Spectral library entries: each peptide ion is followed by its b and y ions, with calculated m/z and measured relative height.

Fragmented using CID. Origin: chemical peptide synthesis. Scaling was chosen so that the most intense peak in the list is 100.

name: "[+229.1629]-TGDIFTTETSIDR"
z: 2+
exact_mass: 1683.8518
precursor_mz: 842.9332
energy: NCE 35
mz: [331.218, 388.239, 490.262, 503.266, 591.310, 616.350, 720.352, 763.419, 821.400, 864.466, 922.448, 965.514, 1069.516, 1094.557, 1182.600, 1195.604, 1282.636, 1297.627, 1354.649, 1395.720, 1510.747]
ab: [6, 4, 3, 100, 28, 17, 4, 19, 51, 9, 13, 6, 21, 21, 76, 5, 4, 3, 12, 2, 30]
ann: ["b1", "b2", "y4", "b3", "y5", "b4", "y6", "b5", "y7", "b6", "y8", "b7", "y9", "b8", "y10", "b9", "b10", "y11", "y12", "b11", "b12"]

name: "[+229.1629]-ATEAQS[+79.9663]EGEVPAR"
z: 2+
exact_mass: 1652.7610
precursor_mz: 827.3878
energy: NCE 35
mz: [246.156, 301.207, 343.209, 402.255, 442.277, 462.695, 526.724, 531.298, 562.243, 571.320, 602.335, 626.764, 628.341, 677.288, 730.393, 757.384, 897.392, 924.382, 1026.434, 1052.441, 1083.456, 1123.478, 1212.498, 1252.521, 1311.567, 1353.568, 1479.657]
ab: [3, 7, 74, 9, 100, 2, 4, 39, 1, 6, 32, 4, 56, 3, 43, 76, 5, 15, 18, 3, 4, 19, 55, 3, 80, 8, 12]
ann: ["y2", "b1", "y3", "b2", "y4", "y8 2+", "y9 2+", "b3", "y10 2+", "y5", "b4", "y11 2+", "y6", "y12 2+", "b5", "y7", "b6", "y8", "b7", "y9", "b8", "y10", "b9", "y11", "b10", "y12", "b12"]

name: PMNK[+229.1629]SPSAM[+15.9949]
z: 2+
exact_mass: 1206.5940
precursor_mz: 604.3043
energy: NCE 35
mz: [229.101, 237.090, 324.122, 343.143, 350.704, 394.220, 421.175, 442.747, 486.263, 490.258, 508.207, 521.781, 555.778, 700.401, 787.433, 865.465, 884.486, 971.518, 979.508, 1042.555]
ab: [4, 13, 2, 5, 3, 3, 25, 8, 25, 14, 35, 100, 19, 17, 36, 4, 1, 28, 7, 47]
ann: ["b2", "y2", "y3", "b3", "b4 2+", "b5 2+", "y4", "b6 2+", "b7 2+", "y7 2+", "y5", "b8 2+", "y8 2+", "b4", "b5", "y6", "b6", "b7", "y7", "b8"]

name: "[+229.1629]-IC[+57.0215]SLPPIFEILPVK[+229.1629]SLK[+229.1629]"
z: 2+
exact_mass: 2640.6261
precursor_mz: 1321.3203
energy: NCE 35
mz: [503.285, 576.392, 590.317, 703.401, 742.994, 800.454, 816.529, 873.071, 897.507, 921.597, 933.650, 970.123, 1010.591, 1026.666, 1033.628, 1077.144, 1129.771, 1133.686, 1150.197, 1157.659, 1242.855, 1286.702, 1355.939, 1399.786, 1484.982, 1512.870, 1609.922, 1632.050, 1708.991, 1842.187, 1939.240]
ab: [9, 4, 23, 40, 2, 4, 1, 3, 3, 3, 8, 53, 8, 4, 16, 3, 45, 6, 7, 5, 16, 9, 6, 11, 18, 24, 2, 13, 1, 26, 100]
ann: ["b2", "y3", "b3", "b4", "y9 2+", "b5", "y10 2+", "y11 2+", "b6", "y12 2+", "y4", "y13 2+", "b7", "y14 2+", "b14 2+", "b15 2+", "y6", "b16 2+", "y16 2+", "b8", "y7", "b9", "y8", "b10", "y9", "b11", "b12", "y10", "b13", "y12", "y13"]

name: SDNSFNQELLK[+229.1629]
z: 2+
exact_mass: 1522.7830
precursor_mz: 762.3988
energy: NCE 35
mz: [317.109, 376.276, 404.141, 487.298, 489.360, 551.210, 560.832, 602.444, 604.348, 661.369, 665.253, 718.883, 731.486, 793.311, 859.545, 922.354, 973.588, 1035.438, 1120.656, 1148.522, 1207.688]
ab: [1, 81, 3, 2, 46, 4, 1, 38, 4, 6, 4, 7, 33, 7, 12, 100, 27, 11, 10, 28, 4]
ann: ["b3", "y1", "b4", "y6 2+", "y2", "b5", "y7 2+", "y3", "y8 2+", "y9 2+", "b6", "y10 2+", "y4", "b7", "y5", "b8", "y6", "b9", "y7", "b10", "y8"]

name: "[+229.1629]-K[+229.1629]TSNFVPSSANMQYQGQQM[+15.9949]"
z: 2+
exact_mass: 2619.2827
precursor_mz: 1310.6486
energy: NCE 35
mz: [587.428, 607.250, 688.476, 770.314, 775.508, 861.966, 889.551, 898.372, 925.995, 1007.527, 1029.413, 1036.619, 1071.556, 1100.067, 1135.688, 1143.456, 1164.096, 1214.493, 1228.126, 1232.740, 1319.772, 1388.557, 1406.804, 1477.842, 1485.610, 1584.678, 1591.884, 1722.925, 1850.984]
ab: [4, 2, 2, 5, 2, 2, 7, 2, 7, 8, 1, 27, 19, 5, 100, 2, 10, 3, 31, 4, 2, 1, 5, 5, 30, 2, 5, 6, 10]
ann: ["b1", "y5", "b2", "y6", "b3", "b12 2+", "b4", "y7", "b13 2+", "b14 2+", "y8", "b5", "b15 2+", "b16 2+", "b6", "y9", "b17 2+", "y10", "b18 2+", "b7", "b8", "y12", "b9", "b10", "y13", "y14", "b11", "b12", "b13"]

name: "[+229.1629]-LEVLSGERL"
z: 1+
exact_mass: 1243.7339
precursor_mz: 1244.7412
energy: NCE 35
mz: [472.297, 474.267, 561.299, 571.365, 674.383, 684.449, 771.481, 773.452, 828.503, 902.494, 957.545, 1113.646]
ab: [40, 5, 8, 44, 5, 50, 33, 95, 19, 6, 91, 100]
ann: ["b2", "y4", "y5", "b3", "y6", "b4", "b5", "y7", "b6", "y8", "b7", "b8"]

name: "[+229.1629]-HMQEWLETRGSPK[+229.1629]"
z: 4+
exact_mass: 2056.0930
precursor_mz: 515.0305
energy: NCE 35
mz: [237.168, 249.638, 258.499, 313.668, 367.229, 372.891, 376.276, 378.189, 387.245, 434.917, 437.769, 471.229, 473.328, 477.931, 480.913, 498.270, 499.921, 502.290, 520.617, 527.771, 528.931, 558.832, 561.282, 564.298, 592.292, 617.382, 626.328, 642.816, 651.872, 716.393, 755.371, 780.423, 792.893, 941.450]
ab: [6, 1, 12, 34, 30, 3, 5, 51, 1, 7, 75, 52, 16, 2, 5, 20, 7, 58, 1, 15, 12, 87, 2, 9, 15, 3, 11, 3, 100, 80, 26, 7, 5, 4]
ann: ["y2 2+", "b2 2+", "y5 3+", "b3 2+", "b1", "y8 3+", "y1", "b4 2+", "y5 2+", "y9 3+", "y6 2+", "b5 2+", "y2", "y10 3+", "b9 3+", "b2", "b10 3+", "y7 2+", "y11 3+", "b6 2+", "b11 3+", "y8 2+", "b12 3+", "y12 3+", "b7 2+", "y4", "b3", "b8 2+", "y9 2+", "y10 2+", "b4", "y11 2+", "b11 2+", "b5"]

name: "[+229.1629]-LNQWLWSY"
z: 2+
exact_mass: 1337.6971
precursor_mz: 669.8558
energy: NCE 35
mz: [269.113, 343.254, 455.193, 457.297, 568.277, 585.356, 754.356, 771.435, 882.414, 884.519, 996.457, 1070.599, 1157.630]
ab: [45, 7, 38, 14, 12, 11, 5, 19, 1, 100, 3, 97, 4]
ann: ["y2", "b1", "y3", "b2", "y4", "b3", "y5", "b4", "y6", "b5", "y7", "b6", "b7"]

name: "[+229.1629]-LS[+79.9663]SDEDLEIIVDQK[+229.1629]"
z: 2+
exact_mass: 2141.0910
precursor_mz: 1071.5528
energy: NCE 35
mz: [343.254, 376.276, 504.334, 510.253, 537.324, 593.866, 597.285, 619.361, 651.379, 712.312, 715.901, 718.430, 773.414, 816.930, 831.514, 841.354, 900.429, 944.598, 956.381, 1073.640, 1186.724, 1198.508, 1301.751, 1311.592, 1424.676, 1430.794, 1523.744, 1545.821, 1632.853, 1638.771, 1766.830, 1799.851]
ab: [9, 100, 95, 7, 7, 8, 6, 37, 4, 24, 13, 39, 21, 18, 55, 28, 36, 79, 83, 4, 72, 30, 21, 29, 16, 27, 20, 12, 20, 23, 12, 7]
ann: ["b1", "y1", "y2", "b2", "y7 2+", "y8 2+", "b3", "y3", "y9 2+", "b4", "y10 2+", "y4", "y11 2+", "y12 2+", "y5", "b5", "y13 2+", "y6", "b6", "y7", "y8", "b8", "y9", "b9", "b10", "y10", "b11", "y11", "y12", "b12", "b13", "y13"]